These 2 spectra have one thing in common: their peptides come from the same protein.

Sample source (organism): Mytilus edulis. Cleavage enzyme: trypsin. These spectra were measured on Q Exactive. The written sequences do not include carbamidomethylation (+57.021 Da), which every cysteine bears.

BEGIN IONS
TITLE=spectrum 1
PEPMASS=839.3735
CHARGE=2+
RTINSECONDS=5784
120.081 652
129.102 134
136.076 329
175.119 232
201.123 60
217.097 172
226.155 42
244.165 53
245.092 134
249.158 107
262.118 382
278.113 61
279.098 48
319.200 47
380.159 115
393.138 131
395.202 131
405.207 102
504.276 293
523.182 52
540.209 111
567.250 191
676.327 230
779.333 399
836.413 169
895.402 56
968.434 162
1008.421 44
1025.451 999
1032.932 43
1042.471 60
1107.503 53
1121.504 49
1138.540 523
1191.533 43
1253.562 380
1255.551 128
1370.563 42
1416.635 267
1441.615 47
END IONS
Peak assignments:
| m/z | ion |
|---|---|
| 120.081 | imm F |
| 136.076 | imm Y |
| 175.119 | y1 |
| 201.123 | int. VT |
| 245.092 | b2-17 |
| 262.118 | b2 |
| 278.113 | int. NY |
| 279.098 | int. YD |
| 393.138 | int. NYD |
| 405.207 | y3 |
| 504.276 | y4 |
| 523.182 | b4-17 |
| 540.209 | b4 |
| 676.327 | y6 |
| 968.434 | y8 |
| 1008.421 | y9-17 |
| 1025.451 | y9 |
| 1121.504 | y10-17 |
| 1138.540 | y10 |
| 1253.562 | y11 |
| 1416.635 | y12 |
Candidates, best first: {"FNYDLGEYGDVTER": 0.99}

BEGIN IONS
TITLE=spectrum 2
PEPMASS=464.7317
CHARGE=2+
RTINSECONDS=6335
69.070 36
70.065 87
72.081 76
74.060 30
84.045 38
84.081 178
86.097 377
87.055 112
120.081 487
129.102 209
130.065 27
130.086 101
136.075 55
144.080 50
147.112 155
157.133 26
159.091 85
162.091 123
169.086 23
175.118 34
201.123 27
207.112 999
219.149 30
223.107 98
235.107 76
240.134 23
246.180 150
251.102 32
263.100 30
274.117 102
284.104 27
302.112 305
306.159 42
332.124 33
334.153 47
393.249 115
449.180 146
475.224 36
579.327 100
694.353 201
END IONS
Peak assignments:
| m/z | ion |
|---|---|
| 72.081 | imm V |
| 84.081 | imm K-17 |
| 120.081 | imm F |
| 129.102 | y1-18 |
| 130.086 | y1-17 |
| 147.112 | y1 |
| 159.091 | imm W |
| 207.112 | a2 |
| 235.107 | b2 |
| 246.180 | y2 |
| 263.100 | int. FD |
| 274.117 | int. DW-28 |
| 302.112 | int. DW |
| 306.159 | int. WF-28 |
| 332.124 | b3-18 |
| 334.153 | int. WF |
| 393.249 | y3 |
| 449.180 | int. FDW |
| 579.327 | y4 |
| 694.353 | y5 |
Candidates, best first: {"SFDWFVK": 0.99}

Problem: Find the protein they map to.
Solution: Polypeptide N-acetylgalactosaminyltransferase (MEDL_27625, A0A8S3RZH6).

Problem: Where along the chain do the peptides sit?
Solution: FNYDLGEYGDVTER (811-824), SFDWFVK (835-841).

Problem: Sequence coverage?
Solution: 21 of 978 residues, which is 2%.